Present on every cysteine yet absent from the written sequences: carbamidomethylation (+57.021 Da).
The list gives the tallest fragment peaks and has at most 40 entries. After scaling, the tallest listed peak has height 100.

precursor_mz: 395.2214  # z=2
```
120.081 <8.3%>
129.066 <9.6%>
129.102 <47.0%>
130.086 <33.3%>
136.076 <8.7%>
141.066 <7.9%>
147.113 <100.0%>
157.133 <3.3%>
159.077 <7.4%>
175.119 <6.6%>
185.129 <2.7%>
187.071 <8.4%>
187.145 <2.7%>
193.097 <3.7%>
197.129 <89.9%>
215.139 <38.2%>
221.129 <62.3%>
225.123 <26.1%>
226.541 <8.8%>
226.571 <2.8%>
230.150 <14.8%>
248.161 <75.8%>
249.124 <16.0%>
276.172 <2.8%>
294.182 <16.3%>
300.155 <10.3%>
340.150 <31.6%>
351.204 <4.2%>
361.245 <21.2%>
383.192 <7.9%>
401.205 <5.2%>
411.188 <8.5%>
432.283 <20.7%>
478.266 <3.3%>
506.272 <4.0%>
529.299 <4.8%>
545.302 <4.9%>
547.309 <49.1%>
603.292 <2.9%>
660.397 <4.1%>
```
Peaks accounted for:
129.102	y1-H2O
130.086	y1-NH3
147.113	y1
157.133	int(AI-CO)
159.077	int(DA-CO)
185.129	int(AI)
187.071	int(DA)
215.139	a2
225.123	b2-H2O
230.150	y2-H2O
248.161	y2
300.155	int(LDA)
340.150	b3-H2O
361.245	y3
401.205	int(DAIT)
411.188	b4-H2O
432.283	y4
529.299	y5-H2O
547.309	y5
660.397	y6
Peptide matches:
#1 ELDAITK: 99%
Mods: none
Chemical formula: C34H60N8O13
Calculated monoisotopic mass: 788.4280 Da
Precursor mass error: +0.3 ppm
Cleavages seen: 6 of 6
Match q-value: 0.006
Protein match: Uncharacterized stress-induced protein (Ferpe_1961, H9UER6)
Species: Fervidobacterium pennivorans
Measured neutral mass: 788.428 Da
Stretches of unproven order: none

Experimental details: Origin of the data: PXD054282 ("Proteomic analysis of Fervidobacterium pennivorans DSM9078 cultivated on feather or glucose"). Material from Fervidobacterium pennivorans DSM 9078 was analysed. Experimental condition: strain: DSM 9078; genome: CP003260. Cleaved with trypsin. The mass spectrometer was Orbitrap Exploris 480.